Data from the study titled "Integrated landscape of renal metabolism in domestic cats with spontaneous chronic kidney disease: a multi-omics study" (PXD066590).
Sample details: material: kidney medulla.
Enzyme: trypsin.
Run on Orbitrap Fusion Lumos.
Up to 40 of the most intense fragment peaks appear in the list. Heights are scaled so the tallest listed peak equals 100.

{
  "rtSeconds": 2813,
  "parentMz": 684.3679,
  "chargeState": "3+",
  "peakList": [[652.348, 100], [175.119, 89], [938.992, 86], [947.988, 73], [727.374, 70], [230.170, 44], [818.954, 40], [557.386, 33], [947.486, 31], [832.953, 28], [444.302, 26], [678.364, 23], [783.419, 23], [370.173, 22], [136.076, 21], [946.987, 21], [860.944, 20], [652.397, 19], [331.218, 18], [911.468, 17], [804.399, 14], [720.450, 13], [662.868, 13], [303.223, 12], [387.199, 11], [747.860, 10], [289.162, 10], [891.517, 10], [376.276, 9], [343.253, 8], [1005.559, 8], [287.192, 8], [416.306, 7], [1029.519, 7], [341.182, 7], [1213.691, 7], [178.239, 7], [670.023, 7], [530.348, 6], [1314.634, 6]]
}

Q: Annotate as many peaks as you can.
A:
175.119,y1
387.199,y3
727.374,y7
747.860,y13^2+
804.399,y14^2+
860.944,y15^2+
331.218,b1
444.302,b2
557.386,b3
720.450,b4
891.517,b6
1005.559,b7
662.868,b9^2+
783.419,b12^2+
832.953,b13^2+
938.992,b15^2+
370.173,y3-NH3
1029.519,y9-NH3
303.223,a1
416.306,a2
678.364,parent-H2O^3+
341.182,internal PSGV
136.076,Y immonium
230.170,tag ion

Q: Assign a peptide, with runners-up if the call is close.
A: [TMT6plex]-TIIYGNNYRPSGVPDR 99%

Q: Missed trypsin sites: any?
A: No site was missed.

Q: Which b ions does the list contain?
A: b1, b2, b3, b4, b6, b7, b9, b12, b13 and b15.

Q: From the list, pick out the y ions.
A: y1, y3, y7, y13, y14 and y15.

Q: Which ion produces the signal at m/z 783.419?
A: That's b12^2+ at m/z 783.419, in other words the first 12 residues (TIIYGNNYRPSG), charge 2+.